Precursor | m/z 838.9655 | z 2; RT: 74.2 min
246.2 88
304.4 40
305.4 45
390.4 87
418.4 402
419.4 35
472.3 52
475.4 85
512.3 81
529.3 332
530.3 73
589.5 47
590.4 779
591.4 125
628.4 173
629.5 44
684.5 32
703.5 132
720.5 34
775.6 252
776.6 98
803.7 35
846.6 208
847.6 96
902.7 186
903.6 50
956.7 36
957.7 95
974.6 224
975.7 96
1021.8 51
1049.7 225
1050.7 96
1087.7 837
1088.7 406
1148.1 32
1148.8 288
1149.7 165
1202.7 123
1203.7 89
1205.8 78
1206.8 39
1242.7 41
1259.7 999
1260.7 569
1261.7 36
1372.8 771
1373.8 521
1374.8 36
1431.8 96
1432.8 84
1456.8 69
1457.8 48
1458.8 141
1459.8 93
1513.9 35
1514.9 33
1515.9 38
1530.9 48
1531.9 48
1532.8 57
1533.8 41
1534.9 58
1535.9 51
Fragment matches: 246.2 [y2], 472.3 [y4], 529.3 [y5], 628.4 [y6], 775.6 [y7], 846.6 [y8], 974.6 [y9], 1087.7 [y10], 1202.7 [y11], 1259.7 [y12], 418.4 [b1], 475.4 [b2], 590.4 [b3], 703.5 [b4], 902.7 [b6], 1049.7 [b7], 1148.8 [b8], 1205.8 [b9], 1431.8 [b11], 512.3 [y5-NH3], 956.7 [y9-H2O], 1242.7 [y12-NH3], 390.4 [a1], 803.7 [a5], 1021.8 [a7], 419.4 [b1 M+1], 530.3 [y5 M+1], 591.4 [b3 M+1], 629.5 [y6 M+1], 776.6 [y7 M+1], 847.6 [y8 M+1], 903.6 [b6 M+1], 975.7 [y9 M+1], 1050.7 [b7 M+1], 1088.7 [y10 M+1], 1149.7 [b8 M+1], 1203.7 [y11 M+1], 1206.8 [b9 M+1], 1260.7 [y12 M+1], 1432.8 [b11 M+1]
Candidates:
* [iTRAQ8plex]-IGDLQAFVGPEAR	0.99
Calculated mass: 1675.9200 Da; Precursor mass error: -2.1 ppm; Backbone bonds with an ion: 10 of 12; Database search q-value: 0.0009; Protein match: Amino acid transporter heavy chain SLC3A2 (Slc3a2, Q794F9); Precursor neutral mass: 1675.916 Da; Stretches of unproven order: P10-E11, A12-R13

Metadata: The sample is from Rattus rattus. Experimental condition: material: INS-1E insulinoma cells; strain: INS-1E. Digestion of the proteins employed trypsin. The spectra come from LTQ Orbitrap Velos, and fragmentation was by CID. Expect fragment mass errors of up to 0.5 m/z.